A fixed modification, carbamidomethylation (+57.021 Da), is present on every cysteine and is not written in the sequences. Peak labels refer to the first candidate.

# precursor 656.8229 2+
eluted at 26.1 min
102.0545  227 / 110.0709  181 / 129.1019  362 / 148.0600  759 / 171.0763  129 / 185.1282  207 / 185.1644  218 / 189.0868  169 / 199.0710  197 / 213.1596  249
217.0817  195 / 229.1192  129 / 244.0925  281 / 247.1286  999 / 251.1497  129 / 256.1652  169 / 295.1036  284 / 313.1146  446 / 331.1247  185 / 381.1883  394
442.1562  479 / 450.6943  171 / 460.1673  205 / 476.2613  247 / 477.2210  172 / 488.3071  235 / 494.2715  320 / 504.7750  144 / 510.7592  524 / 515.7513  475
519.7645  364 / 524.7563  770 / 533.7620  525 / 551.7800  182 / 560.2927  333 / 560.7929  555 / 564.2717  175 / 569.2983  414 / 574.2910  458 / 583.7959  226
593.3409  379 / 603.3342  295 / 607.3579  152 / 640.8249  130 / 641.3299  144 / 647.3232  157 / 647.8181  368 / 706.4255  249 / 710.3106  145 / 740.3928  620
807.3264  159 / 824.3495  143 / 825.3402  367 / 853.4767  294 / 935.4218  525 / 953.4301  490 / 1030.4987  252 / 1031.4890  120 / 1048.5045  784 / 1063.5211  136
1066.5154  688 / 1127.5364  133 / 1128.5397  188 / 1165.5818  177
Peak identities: y(1) +E 148.0600, y(2) +V 247.1286, y(4) +KL 488.3071, y(5) +D 603.3342, y(6) +H 740.3928, y(7) +L 853.4767, b(2) +ES 217.0817, b(3) +N 331.1247, b(4) +E 460.1673, b(6) +LH 710.3106, b(7) +D 825.3402, b(8) +K 953.4301, b(8)^2+ 477.2210, b(9) +L 1066.5154, b(9)^2+ 533.7620, b(10) +V 1165.5818, y(2)-18 229.1192, b(2)-18 199.0710, b(3)-18 313.1146, b(4)-18 442.1562, b(7)-18 807.3264, b(8)-18 935.4218, b(9)-18 1048.5045, b(9)-18^2+ 524.7563, b(10)-18^2+ 574.2910, a(1) 102.0545, a(2) 189.0868, parent-18^2+ 647.8181, internal LV-28 185.1644, internal LV 213.1596, internal NE 244.0925, internal LH 251.1497, internal HDK 381.1883, internal LHDK 494.2715, H immonium 110.0709
Best match: ESNELHDKLVE, very high
Molecular formula: C55H89N15O22
Monoisotopic mass: 1311.6307 Da
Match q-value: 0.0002
Source protein: 2-amino-3-ketobutyrate coenzyme A ligase (kbl, A0A2G9II59)
Location: 291-301
Measured neutral mass: 1311.631 Da
Stretches of unproven order: E1-S2

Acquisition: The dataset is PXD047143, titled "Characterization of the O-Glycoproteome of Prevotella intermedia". The sample analysed here came from Prevotella intermedia ATCC 25611 = DSM 20706. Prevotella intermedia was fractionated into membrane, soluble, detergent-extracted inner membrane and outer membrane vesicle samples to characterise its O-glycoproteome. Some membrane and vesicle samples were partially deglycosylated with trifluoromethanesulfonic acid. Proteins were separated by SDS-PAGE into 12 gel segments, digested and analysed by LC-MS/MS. Experimental condition: strain: ATCC 25611. Peptides were produced with trypsin as the protease. Instrument: Orbitrap Fusion Lumos.